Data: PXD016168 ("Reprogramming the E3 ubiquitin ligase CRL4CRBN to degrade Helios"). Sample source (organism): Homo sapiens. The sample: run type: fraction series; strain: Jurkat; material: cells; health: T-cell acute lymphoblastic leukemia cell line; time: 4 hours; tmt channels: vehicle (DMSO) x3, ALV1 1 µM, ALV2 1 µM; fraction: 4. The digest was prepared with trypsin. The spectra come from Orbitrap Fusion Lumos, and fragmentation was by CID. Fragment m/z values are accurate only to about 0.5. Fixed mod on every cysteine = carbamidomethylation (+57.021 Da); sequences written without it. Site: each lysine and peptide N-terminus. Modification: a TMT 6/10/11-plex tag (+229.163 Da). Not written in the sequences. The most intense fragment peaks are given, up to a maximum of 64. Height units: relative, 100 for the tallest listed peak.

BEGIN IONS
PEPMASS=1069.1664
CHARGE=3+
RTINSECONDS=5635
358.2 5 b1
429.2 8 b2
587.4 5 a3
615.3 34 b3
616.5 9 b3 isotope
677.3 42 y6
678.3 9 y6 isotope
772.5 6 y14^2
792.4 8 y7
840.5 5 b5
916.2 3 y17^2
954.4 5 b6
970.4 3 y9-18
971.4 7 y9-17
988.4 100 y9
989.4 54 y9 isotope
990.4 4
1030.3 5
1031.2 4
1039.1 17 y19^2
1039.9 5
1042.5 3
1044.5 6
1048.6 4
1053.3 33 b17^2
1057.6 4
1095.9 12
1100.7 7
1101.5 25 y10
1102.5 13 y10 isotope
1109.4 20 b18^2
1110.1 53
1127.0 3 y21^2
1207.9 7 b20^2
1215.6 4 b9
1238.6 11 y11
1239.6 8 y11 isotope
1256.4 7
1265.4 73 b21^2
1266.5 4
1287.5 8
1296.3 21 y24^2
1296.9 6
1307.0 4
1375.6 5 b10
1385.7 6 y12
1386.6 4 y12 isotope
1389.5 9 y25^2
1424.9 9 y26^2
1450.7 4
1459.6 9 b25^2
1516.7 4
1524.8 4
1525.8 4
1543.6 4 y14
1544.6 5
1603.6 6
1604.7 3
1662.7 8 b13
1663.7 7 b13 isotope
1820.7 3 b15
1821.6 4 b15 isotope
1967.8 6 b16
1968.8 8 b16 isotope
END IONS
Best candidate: QAWPQNSSSCGTEGTFHLPVDTGTENR
Certainty: high, 99%
Molecular formula: C132[13C]4H206N39[15N]O48S | Precursor mass error: +1.3 ppm | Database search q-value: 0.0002 | Observed mass: 3204.477 Da | Order not shown by the fragments: P4-Q5, G11-E13, G14-T15, P19-V20, T22-E25, N26-R27